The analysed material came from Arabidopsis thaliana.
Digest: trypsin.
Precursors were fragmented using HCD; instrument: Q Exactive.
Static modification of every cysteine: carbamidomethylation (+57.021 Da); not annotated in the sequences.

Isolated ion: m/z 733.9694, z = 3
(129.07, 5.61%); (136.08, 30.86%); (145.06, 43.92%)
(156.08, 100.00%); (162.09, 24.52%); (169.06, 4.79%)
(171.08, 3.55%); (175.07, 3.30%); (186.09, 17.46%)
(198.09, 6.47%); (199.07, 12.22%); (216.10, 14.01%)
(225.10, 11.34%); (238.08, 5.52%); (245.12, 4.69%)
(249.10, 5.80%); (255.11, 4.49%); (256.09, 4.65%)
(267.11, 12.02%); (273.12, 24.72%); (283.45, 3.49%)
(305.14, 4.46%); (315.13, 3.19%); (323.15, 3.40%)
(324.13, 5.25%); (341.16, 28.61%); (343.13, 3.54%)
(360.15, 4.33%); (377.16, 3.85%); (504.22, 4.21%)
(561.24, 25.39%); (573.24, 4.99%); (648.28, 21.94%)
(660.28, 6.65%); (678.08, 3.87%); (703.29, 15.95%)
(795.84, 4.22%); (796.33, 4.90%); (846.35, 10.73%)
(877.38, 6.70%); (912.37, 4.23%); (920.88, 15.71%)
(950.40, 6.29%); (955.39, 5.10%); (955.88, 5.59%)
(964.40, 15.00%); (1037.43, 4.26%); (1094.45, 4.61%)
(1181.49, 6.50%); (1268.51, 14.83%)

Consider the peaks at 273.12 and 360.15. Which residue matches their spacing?
Difference 87.03, in line with serine (S) (residue mass 87.03).

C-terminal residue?
Histidine, written H.

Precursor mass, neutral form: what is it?
The value is 2198.886 Da, the product of (m/z − 1.00728) and 3.

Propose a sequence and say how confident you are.
SGQSSYGQHSSGSSQSSGYGQH
P(correct): 99%
Lower-ranked matches: none

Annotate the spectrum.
{"136.08": "imm Y", "145.06": "b2+", "156.08": "y1+", "175.07": "internal SS", "186.09": "internal GQ", "198.09": "internal QS-H2O", "216.10": "internal QS", "225.10": "internal HS", "245.12": "a3+", "255.11": "b3-H2O+", "256.09": "b3-NH3+", "267.11": "y2-NH3+", "273.12": "b3+", "323.15": "y3-H2O+", "324.13": "y3-NH3+", "341.16": "y3+", "343.13": "b4-NH3+", "360.15": "b4+", "504.22": "y4+", "561.24": "y5+", "573.24": "b12-H2O++", "648.28": "y6+", "660.28": "b14-H2O++", "703.29": "y14++", "795.84": "y16++", "846.35": "y8-NH3+", "877.38": "y17++", "912.37": "y18-NH3++", "920.88": "y18++", "950.40": "y9+", "955.39": "y19-H2O++", "955.88": "y19-NH3++", "964.40": "y19++", "1037.43": "y10+", "1094.45": "y11+", "1181.49": "y12+", "1268.51": "y13+"}

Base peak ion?
The m/z 156.08 peak is y1+, meaning the last residue (H), charge 1+.

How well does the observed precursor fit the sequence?
m/z calculated: 733.9689. Resulting error: +0.7 ppm.

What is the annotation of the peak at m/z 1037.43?
m/z 1037.43 is y10+: the last 10 residues (SSQSSGYGQH), charge 1+.